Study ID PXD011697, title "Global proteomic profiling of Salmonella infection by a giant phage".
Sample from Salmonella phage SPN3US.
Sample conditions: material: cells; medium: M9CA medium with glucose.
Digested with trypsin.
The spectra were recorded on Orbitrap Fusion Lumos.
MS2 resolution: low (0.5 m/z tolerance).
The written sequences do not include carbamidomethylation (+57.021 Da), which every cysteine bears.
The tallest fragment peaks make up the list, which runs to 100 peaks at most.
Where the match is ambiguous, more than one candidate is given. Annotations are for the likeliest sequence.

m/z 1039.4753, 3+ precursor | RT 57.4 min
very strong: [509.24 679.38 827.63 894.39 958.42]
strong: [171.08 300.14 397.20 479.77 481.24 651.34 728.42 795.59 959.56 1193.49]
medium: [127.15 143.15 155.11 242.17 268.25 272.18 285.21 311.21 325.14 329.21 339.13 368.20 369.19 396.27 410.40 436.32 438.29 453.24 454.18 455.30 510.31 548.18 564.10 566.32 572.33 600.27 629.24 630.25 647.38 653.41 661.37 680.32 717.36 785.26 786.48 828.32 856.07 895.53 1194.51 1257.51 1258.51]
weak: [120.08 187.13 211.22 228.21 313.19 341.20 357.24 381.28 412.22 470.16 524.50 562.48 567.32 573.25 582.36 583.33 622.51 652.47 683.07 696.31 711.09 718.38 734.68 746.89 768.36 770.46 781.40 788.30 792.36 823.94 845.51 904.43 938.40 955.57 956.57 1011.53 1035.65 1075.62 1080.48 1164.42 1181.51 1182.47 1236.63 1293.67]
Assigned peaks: 397.20 y3+, 728.42 y6+, 958.42 y8+, 479.77 y8++, 285.21 b2+, 143.15 b2++, 412.22 b7++, 938.40 b8+, 562.48 b10++, 679.38 b12++, 1080.48 b19++, 242.17 y2-H2O+, 1011.53 y9-H2O+, 509.24 b4-NH3+, 120.08 immonium F, 510.31 b4-NH3+ iso1, 959.56 y8+ iso1
ID: HFLKTVPDNAAYEHDYEGADDM[+15.9949]PSHIK
Match probability: 0.90
Not ruled out: -
Monoisotopic mass: 3115.3982 Da | Precursor error: +1.9 ppm | Explained intensity: 28% | Cleavages seen: 8 of 26 | Neutral mass: 3115.404 Da